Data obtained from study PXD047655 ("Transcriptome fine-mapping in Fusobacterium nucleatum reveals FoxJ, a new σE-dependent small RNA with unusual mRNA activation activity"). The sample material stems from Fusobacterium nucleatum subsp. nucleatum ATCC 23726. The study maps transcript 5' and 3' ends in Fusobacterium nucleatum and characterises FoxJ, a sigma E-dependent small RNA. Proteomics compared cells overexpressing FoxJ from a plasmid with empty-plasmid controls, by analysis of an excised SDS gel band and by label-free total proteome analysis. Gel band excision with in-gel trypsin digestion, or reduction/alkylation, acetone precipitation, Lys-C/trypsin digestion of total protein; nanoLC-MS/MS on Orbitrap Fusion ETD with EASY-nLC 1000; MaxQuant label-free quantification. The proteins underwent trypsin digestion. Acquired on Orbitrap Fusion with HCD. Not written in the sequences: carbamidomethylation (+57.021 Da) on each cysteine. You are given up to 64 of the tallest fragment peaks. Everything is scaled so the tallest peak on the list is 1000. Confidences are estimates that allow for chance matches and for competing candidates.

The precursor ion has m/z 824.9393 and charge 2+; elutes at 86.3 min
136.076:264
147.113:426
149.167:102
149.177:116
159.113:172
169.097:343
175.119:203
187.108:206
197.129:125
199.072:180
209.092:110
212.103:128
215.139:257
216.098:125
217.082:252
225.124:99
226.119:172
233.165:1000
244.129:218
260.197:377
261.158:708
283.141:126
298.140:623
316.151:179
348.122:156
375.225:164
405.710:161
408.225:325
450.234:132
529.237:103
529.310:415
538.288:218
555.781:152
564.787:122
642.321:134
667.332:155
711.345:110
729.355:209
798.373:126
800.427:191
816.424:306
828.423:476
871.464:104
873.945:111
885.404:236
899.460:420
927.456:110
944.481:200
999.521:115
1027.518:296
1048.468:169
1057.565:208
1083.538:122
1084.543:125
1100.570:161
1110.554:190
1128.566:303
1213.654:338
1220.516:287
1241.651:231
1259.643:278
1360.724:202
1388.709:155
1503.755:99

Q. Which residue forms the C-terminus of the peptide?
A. K, lysine.

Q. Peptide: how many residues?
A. It contains 14 residues.

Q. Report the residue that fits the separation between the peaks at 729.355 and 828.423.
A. The match is valine (V): gap 99.068, residue mass 99.068.

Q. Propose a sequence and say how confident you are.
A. RNEELSVAQTLFNK
Reliability: very strong, 99%
Alternative assignments: n/a

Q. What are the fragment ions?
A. 147.113 -> y1+, 244.129 -> y2-NH3+, 261.158 -> y2+, 405.710 -> b7-H2O++, 408.225 -> y3+, 450.234 -> b8++, 529.237 -> b4+, 555.781 -> b10-H2O++, 564.787 -> b10++, 642.321 -> b5+, 711.345 -> b6-H2O+, 729.355 -> b6+, 800.427 -> a7+, 816.424 -> precursor-NH3++, 828.423 -> b7+, 871.464 -> a8+, 899.460 -> b8+, 999.521 -> a9+, 1027.518 -> b9+, 1100.570 -> a10+, 1110.554 -> b10-H2O+, 1128.566 -> b10+, 1213.654 -> a11+, 1241.651 -> b11+, 1360.724 -> y12-H2O+, 1388.709 -> b12+

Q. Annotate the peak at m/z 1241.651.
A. What appears at m/z 1241.651 is b11+, namely the first 11 residues (RNEELSVAQTL), charge 1+.